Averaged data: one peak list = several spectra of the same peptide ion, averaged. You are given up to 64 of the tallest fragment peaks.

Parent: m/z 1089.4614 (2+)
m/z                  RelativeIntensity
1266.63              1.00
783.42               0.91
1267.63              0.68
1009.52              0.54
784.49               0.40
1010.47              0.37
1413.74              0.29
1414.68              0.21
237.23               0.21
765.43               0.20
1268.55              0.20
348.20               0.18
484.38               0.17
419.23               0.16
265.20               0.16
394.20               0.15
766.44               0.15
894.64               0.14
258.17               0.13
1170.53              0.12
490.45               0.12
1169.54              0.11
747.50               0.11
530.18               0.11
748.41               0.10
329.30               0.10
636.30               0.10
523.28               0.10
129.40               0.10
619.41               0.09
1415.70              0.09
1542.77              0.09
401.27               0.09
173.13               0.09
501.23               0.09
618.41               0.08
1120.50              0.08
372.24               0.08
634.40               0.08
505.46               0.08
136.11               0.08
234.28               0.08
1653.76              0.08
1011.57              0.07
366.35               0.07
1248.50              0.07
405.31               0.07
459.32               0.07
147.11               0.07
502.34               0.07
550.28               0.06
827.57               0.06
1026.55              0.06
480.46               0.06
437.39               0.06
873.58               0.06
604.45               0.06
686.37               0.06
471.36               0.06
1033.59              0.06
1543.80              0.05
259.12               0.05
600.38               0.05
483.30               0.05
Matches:
1. TYTAAQEFPC[Carbamidomethyl]PEPYEC[Carbamidomethyl]SK | 99%
Modifications: carbamidomethylation on C10 and carbamidomethylation on C16
Calculated monoisotopic mass: 2176.9082 Da
Explained intensity: 66%
Fragment matches: 1266.63 y(10); 783.42 y(6); 1267.63 y(10) isotope; 1009.52 y(8) or b(9); 784.49 y(6) isotope; 1413.74 y(11); 1414.68 y(11) isotope; 237.23 a(2); 765.43 b(7); 348.20 b(3)-18; 419.23 b(4)-18; 265.20 b(2); 394.20 y(3); 490.45 b(5)-18; 1169.54 y(9) or b(10); 747.50 b(7)-18; 636.30 b(6); 523.28 y(4); 619.41 b(6)-17; 1542.77 y(12); 618.41 b(6)-18; 136.11 immonium Y; 234.28 y(2); 1653.76 y(13)-17; 366.35 b(3); 147.11 y(1); 480.46 a(5); 437.39 b(4); 686.37 y(5); 1543.80 y(12) isotope

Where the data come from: Species of origin: Zea mays. The fragmentation method was HCD. Fragment tolerance: 0.5 m/z.